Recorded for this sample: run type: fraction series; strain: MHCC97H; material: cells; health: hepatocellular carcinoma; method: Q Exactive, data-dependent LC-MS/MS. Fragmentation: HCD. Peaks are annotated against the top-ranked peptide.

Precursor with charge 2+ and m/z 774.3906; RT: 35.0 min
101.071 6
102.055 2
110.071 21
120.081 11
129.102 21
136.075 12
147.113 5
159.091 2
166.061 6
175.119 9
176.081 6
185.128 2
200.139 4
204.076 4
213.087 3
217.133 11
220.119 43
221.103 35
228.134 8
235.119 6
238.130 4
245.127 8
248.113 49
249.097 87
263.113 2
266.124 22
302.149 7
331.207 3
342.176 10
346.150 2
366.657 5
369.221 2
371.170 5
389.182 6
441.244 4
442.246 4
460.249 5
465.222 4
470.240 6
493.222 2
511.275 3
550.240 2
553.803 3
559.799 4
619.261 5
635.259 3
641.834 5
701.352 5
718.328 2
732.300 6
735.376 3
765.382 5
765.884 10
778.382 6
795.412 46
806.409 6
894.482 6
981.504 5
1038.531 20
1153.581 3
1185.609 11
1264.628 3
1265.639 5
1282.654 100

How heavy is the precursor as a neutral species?
1546.767 Da, where the mass equals 2 times (m/z − 1.00728).

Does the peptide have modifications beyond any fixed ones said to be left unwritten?
No.

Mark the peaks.
175.119: y1 +R
331.207: y3 +GV
795.412: y7
894.482: y8 +V
981.504: y9 +S
1038.531: y10 +G
1185.609: y11 +F
1282.654: y12 +P
641.834: y12^2
266.124: b2 +QH
778.382: y7-NH3
1264.628: y12-H2O
1265.639: y12-NH3
701.352: y13-H2O^2
248.113: b2-H2O
249.097: b2-NH3
346.150: b3-NH3
493.222: b4-NH3
550.240: b5-NH3
101.071: a1
238.130: a2
765.382: prec-H2O^2
765.884: prec-NH3^2
217.133: int. PF-CO
235.119: int. HP
245.127: int. PF
302.149: int. PFG
389.182: int. PFGS
110.071: immonium H
120.081: immonium F
136.075: immonium Y

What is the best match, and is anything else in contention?
1. QHPFGSVPFGYGVR [99%]

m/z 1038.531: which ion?
m/z 1038.531: y10, the last 10 residues (GSVPFGYGVR), charge 1+.

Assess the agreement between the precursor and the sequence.
Error -0.9 ppm vs. calculated m/z 774.3913.

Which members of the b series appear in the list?
b2.

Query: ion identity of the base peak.
The m/z 1282.654 peak is y12, meaning the last 12 residues (PFGSVPFGYGVR), charge 1+.